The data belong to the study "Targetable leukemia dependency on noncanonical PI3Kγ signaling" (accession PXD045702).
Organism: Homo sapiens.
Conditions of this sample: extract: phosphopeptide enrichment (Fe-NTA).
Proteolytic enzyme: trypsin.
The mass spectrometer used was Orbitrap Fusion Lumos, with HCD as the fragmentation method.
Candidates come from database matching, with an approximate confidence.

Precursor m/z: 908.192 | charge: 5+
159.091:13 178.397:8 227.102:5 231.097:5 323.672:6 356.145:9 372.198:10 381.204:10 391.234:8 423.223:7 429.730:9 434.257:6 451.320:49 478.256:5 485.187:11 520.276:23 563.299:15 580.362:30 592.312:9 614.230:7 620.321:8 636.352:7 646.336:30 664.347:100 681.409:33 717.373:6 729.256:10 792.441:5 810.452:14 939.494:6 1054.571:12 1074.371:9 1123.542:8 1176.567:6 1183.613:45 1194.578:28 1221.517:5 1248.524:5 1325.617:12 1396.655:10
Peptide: [TMTpro]-EETPPPVEPEEEEDTEDAGLDDWEAMAS[Phospho]DEETEK[TMTpro], strong, 90%
Modified residues: a TMTpro tag on the N-terminus, phosphorylation on S28 and a TMTpro tag on K34
Molecular formula: C175[13C]14H285N38[15N]4O82PS
Cleavages seen: 11 of 33
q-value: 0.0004
Source protein: Eukaryotic translation initiation factor 5B (EIF5B, O60841)
Species: Homo sapiens
Residues whose order the peaks leave open: P4-V7, P9-A27, S28-D29
Fragment ions:
159.091 13 Imm-W
178.397 8 n/a
227.102 5 internal EP
231.097 5 internal ET
323.672 6 n/a
356.145 9 internal EPE
372.198 10 n/a
381.204 10 n/a
391.234 8 internal PPPV
423.223 7 internal PPVE
429.730 9 n/a
434.257 6 b1+
451.320 49 y1+
478.256 5 n/a
485.187 11 internal EPEE
520.276 23 internal PPPVE
563.299 15 b2+
580.362 30 y2+
592.312 9 n/a
614.230 7 internal PEEEE
620.321 8 n/a
636.352 7 a3+
646.336 30 b3-H2O+
664.347 100 b3+
681.409 33 y3+
717.373 6 n/a
729.256 10 internal PEEEED
792.441 5 y4-H2O+
810.452 14 y4+
939.494 6 y5+
1054.571 12 b7+
1074.371 9 n/a
1123.542 8 y7-H3PO4+
1176.567 6 n/a
1183.613 45 b8+
1194.578 28 y8-H3PO4+
1221.517 5 y7+
1248.524 5 n/a
1325.617 12 y9-H3PO4+
1396.655 10 y10-H3PO4+